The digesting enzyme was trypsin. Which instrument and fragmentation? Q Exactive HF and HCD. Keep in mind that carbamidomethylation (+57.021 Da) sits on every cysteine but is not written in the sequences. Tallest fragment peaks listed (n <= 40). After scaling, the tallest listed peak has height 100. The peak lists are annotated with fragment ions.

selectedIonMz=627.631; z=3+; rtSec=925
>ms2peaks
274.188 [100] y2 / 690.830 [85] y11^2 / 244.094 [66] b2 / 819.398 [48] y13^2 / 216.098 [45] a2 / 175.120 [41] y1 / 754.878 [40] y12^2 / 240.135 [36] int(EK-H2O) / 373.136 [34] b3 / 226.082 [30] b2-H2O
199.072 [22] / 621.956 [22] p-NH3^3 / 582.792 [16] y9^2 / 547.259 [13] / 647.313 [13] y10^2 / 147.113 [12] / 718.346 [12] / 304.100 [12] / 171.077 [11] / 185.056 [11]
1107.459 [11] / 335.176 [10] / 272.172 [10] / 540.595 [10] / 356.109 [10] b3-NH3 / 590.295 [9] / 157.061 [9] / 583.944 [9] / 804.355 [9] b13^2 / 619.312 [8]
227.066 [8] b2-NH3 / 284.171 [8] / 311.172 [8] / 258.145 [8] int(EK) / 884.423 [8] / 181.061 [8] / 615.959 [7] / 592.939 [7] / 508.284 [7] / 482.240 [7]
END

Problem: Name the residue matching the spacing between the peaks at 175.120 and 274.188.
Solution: The interval measures 99.068 and matches valine (V), residue mass 99.068.

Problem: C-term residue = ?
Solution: Residue: arginine (R).

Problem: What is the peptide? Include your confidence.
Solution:
1) NEEKSENENTRFEVR (prob. 99%)

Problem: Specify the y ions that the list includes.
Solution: y1, y2, y9, y10, y11, y12 and y13.

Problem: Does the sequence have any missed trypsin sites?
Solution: n = 2; after K4 and R11.

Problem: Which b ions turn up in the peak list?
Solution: b2, b3 and b13.